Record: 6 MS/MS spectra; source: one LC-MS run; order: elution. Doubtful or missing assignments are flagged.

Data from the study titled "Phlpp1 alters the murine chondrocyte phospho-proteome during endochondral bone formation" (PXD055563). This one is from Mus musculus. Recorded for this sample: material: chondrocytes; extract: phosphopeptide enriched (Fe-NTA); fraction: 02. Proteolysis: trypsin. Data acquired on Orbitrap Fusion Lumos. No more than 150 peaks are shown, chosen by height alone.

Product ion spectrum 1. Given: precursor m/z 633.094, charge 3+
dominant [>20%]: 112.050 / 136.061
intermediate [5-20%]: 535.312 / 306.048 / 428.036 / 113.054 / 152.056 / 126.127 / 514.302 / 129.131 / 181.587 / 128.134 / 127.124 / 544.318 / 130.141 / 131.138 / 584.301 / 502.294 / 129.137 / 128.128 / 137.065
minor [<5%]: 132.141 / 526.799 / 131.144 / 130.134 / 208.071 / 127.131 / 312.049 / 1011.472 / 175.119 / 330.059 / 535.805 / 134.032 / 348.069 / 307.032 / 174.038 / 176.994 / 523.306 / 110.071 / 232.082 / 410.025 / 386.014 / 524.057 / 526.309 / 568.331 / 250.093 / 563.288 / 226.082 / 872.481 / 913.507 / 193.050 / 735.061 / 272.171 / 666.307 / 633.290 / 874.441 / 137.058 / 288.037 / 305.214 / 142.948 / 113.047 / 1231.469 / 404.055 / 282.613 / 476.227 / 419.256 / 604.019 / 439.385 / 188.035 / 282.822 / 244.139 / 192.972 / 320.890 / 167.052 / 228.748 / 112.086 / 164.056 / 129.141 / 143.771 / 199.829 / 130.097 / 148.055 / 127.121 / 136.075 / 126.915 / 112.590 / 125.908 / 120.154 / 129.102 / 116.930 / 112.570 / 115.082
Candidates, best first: not identified
Measured neutral mass: 1896.260 Da

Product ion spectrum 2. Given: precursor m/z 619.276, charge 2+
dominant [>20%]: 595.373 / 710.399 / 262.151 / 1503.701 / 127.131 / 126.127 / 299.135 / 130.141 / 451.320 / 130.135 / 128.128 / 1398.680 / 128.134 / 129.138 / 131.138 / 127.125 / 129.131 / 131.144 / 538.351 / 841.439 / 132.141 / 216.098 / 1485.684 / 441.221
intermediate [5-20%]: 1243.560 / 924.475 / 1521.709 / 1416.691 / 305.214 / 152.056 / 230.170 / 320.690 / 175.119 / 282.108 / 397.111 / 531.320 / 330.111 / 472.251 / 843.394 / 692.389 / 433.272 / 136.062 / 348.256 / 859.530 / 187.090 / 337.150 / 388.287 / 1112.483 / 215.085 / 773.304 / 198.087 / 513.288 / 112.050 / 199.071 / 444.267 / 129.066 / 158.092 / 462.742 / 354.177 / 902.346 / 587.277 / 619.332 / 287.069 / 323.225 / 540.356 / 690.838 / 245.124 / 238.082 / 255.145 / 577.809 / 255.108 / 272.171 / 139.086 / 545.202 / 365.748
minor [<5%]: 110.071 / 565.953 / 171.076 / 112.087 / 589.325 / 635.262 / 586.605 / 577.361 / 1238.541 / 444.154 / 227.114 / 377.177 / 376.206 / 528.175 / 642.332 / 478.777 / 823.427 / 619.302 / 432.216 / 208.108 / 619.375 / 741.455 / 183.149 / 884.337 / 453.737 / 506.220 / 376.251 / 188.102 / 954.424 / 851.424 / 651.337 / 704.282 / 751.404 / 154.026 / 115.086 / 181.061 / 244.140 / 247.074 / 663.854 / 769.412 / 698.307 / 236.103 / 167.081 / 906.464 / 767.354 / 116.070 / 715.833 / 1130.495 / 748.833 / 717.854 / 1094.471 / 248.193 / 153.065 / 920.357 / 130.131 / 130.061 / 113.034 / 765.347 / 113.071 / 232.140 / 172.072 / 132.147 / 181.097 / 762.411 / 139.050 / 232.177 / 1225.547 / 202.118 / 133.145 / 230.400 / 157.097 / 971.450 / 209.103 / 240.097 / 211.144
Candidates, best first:
1) (+304.21)-M(+15.99)S(+79.97)LEDSR: tentative
Measured neutral mass: 1236.537 Da
Ions assigned: immonium R-NH3 112.09 | tag reporter 126.13 | tag reporter 127.13 | tag reporter 127.13 | tag reporter 128.13 | tag reporter 128.13 | tag reporter 129.13 | tag reporter 129.14 | tag reporter 130.13 | tag reporter 130.14 | tag reporter 130.14 | tag reporter 131.14 | tag reporter 131.14 | tag reporter 132.14 | tag reporter 132.15 | tag reporter 133.15 | y1-NH3 158.09 | y1 175.12 | y2-H2O 244.14 | y2-NH3 245.12 | y2 262.15 | cleaved tag 305.21 | y3 377.18 | y4 506.22 | parent-CH4SO^2+ 587.28

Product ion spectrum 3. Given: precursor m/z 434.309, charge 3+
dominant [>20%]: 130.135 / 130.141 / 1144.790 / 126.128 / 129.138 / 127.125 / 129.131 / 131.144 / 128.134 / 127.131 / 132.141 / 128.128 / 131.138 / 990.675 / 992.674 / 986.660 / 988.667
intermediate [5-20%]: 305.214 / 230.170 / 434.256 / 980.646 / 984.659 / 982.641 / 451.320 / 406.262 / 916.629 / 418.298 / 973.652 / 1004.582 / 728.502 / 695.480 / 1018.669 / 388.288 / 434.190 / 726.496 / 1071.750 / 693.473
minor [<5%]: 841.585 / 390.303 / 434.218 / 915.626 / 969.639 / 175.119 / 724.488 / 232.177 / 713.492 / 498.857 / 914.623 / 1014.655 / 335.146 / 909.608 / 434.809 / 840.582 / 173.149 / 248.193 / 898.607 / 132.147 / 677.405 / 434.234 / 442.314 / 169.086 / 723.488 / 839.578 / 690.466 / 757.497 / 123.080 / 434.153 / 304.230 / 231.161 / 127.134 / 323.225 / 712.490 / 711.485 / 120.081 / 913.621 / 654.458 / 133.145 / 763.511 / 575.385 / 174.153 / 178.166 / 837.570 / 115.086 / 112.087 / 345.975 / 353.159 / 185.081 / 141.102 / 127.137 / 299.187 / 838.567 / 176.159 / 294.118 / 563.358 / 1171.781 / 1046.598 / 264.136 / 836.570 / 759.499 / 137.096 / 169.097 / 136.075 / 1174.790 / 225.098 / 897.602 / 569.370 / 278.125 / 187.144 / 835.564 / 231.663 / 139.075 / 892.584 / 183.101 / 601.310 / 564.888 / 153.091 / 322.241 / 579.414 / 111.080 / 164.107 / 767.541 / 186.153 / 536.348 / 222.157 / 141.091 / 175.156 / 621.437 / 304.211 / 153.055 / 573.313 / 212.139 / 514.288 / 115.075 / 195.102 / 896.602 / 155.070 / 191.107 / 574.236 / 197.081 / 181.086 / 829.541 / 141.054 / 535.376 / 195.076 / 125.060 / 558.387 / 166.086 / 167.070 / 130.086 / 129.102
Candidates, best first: no reliable match
Measured neutral mass: 1299.905 Da

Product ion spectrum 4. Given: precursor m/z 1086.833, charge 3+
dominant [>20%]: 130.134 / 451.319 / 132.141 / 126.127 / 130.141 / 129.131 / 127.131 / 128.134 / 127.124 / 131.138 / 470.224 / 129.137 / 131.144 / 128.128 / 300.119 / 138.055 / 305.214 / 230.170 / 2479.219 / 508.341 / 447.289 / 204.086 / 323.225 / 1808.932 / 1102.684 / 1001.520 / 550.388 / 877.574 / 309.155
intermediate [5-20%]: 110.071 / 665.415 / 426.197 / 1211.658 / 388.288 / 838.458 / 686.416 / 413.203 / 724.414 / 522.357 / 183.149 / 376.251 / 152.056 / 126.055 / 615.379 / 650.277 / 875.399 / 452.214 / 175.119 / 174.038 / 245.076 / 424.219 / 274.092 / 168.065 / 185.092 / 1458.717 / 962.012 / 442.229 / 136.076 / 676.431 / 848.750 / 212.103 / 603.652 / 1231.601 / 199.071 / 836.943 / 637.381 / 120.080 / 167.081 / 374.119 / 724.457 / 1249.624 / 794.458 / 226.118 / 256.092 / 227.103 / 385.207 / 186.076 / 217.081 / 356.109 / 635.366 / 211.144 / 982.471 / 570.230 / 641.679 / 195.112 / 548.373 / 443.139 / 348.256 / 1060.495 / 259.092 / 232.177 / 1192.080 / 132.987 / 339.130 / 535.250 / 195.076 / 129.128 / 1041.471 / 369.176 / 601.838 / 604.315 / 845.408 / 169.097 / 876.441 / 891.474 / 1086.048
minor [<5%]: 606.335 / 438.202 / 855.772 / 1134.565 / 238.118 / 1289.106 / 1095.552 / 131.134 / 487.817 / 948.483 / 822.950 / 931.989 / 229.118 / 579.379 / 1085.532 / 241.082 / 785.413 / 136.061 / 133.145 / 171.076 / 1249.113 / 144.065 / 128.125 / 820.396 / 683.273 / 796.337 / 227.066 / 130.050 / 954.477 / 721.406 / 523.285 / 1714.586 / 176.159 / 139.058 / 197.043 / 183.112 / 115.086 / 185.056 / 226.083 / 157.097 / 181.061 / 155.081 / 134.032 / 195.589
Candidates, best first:
1) (+304.21)-AVS(+79.97)EMS(+79.97)AEIGAMISVSSAEYGSDAK(+304.21): doubtful
2) (+304.21)-AVSEMS(+79.97)AEIGAMIS(+79.97)VSSAEYGSDAK(+304.21): doubtful
3) (+304.21)-AVSEMS(+79.97)AEIGAMISVS(+79.97)SAEYGSDAK(+304.21): doubtful
4) (+304.21)-AVSEMSAEIGAMIS(+79.97)VS(+79.97)SAEYGSDAK(+304.21): doubtful
The site of the modification is ambiguous.
Measured neutral mass: 3257.477 Da
Ions assigned under the best match: tag reporter 126.13 | tag reporter 127.12 | tag reporter 127.13 | tag reporter 128.13 | tag reporter 128.13 | tag reporter 128.13 | tag reporter 129.13 | tag reporter 129.13 | tag reporter 129.14 | tag reporter 130.13 | tag reporter 130.14 | tag reporter 131.13 | tag reporter 131.14 | tag reporter 131.14 | tag reporter 132.14 | tag reporter 133.15 | immonium Y 136.08 | cleaved tag 305.21 | a1 348.26 | b1 376.25 | y1 451.32 | y2 522.36 | y3 637.38 | y4 724.41 | y19^2+ 1095.55 | y9 1231.60

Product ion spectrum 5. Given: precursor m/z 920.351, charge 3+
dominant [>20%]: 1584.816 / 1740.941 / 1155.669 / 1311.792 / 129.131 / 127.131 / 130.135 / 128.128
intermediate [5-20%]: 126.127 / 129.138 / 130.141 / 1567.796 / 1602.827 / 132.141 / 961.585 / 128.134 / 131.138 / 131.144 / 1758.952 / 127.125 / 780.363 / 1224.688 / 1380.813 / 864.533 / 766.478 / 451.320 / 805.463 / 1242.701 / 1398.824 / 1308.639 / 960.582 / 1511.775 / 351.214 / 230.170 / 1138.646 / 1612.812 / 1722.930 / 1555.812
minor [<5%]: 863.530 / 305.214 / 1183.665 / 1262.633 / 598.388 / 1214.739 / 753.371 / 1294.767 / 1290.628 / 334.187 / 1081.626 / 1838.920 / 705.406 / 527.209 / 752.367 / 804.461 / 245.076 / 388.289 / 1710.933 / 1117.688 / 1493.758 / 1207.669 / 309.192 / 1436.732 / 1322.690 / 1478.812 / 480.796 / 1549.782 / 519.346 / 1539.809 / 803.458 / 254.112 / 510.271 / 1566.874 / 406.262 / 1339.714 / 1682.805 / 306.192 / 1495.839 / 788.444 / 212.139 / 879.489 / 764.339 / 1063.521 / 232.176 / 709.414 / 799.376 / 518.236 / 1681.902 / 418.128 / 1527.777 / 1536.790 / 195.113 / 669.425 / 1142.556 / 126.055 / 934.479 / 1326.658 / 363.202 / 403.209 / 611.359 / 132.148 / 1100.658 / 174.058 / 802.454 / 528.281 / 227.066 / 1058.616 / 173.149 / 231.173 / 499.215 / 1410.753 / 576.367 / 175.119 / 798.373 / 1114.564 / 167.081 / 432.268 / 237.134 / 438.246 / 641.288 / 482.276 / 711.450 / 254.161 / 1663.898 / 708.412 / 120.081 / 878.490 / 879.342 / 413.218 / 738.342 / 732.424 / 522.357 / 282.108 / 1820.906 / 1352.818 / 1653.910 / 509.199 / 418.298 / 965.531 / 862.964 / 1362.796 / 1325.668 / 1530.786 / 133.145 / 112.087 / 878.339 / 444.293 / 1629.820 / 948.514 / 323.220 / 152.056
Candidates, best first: no confident match
Measured neutral mass: 2758.031 Da

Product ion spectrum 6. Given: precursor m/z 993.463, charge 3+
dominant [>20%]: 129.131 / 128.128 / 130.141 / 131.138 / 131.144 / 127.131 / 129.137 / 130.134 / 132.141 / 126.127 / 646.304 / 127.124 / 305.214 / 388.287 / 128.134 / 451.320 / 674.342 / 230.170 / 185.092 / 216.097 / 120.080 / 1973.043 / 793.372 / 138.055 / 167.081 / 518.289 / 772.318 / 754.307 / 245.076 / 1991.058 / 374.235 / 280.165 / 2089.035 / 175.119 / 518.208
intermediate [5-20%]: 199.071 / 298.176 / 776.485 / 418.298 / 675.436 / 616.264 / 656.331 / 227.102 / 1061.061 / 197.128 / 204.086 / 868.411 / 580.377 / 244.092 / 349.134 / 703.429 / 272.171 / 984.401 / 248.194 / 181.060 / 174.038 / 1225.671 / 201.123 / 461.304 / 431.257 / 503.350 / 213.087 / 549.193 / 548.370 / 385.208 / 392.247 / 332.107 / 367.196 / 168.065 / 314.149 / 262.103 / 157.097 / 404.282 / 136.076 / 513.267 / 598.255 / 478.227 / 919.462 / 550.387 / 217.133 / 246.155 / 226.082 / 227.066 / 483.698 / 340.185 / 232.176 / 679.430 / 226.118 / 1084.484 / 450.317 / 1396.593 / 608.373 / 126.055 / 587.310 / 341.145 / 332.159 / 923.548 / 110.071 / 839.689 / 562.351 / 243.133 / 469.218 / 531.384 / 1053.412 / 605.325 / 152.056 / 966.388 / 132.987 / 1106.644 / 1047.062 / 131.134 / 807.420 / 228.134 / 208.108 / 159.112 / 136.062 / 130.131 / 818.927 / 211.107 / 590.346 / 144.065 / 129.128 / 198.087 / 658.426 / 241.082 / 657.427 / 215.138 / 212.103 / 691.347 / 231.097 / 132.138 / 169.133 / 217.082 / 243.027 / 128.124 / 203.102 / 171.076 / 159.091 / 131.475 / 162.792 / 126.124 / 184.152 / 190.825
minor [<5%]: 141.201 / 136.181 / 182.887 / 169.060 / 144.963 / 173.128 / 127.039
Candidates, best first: unidentified
Measured neutral mass: 2977.367 Da